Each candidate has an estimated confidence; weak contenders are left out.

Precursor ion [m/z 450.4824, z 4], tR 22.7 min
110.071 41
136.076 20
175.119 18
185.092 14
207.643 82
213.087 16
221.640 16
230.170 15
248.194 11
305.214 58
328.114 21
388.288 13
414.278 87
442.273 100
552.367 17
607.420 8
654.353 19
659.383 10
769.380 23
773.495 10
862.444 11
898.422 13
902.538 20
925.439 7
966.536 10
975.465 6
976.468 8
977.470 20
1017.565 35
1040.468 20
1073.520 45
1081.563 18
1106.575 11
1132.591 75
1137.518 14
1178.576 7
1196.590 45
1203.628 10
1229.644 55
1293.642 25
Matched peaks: 175.119 -> y1 +R, 607.420 -> y2 +K[+304.2071], 442.273 -> b1 +[+304.2071]-H, 221.640 -> b1²⁺, 654.353 -> b3 +PD, 769.380 -> b4 +D, 898.422 -> b5 +E, 966.536 -> y5-CH4SO, 1081.563 -> y6-CH4SO, 1196.590 -> y7-CH4SO, 1293.642 -> y8-CH4SO, 414.278 -> a1, 328.114 -> int PDD, 110.071 -> immonium H, 305.214 -> cleaved tag
Peptide: [+304.2071]-HPDDEM[+15.9949]M[+15.9949]K[+304.2071]R (prob. 0.99)
Modified residues: a TMTpro tag on the N-terminus, oxidation on M6, oxidation on M7 and a TMTpro tag on K8; Calculated mass: 1797.8999 Da; Error: +0.3 ppm; Explained intensity: 48%; Cleavages seen: 6 of 8; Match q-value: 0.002; Protein match: Cartilage-associated protein (Crtap, Q9CYD3); Taxon: Mus musculus; Neutral mass: 1797.900 Da; Order not shown by the fragments: P2-D3

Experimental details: The origin of the sample is Mus musculus. Sample details: material: chondrocytes; extract: total protein (unenriched); fraction: 06. Proteolysis was carried out with trypsin. Acquired on Orbitrap Fusion Lumos.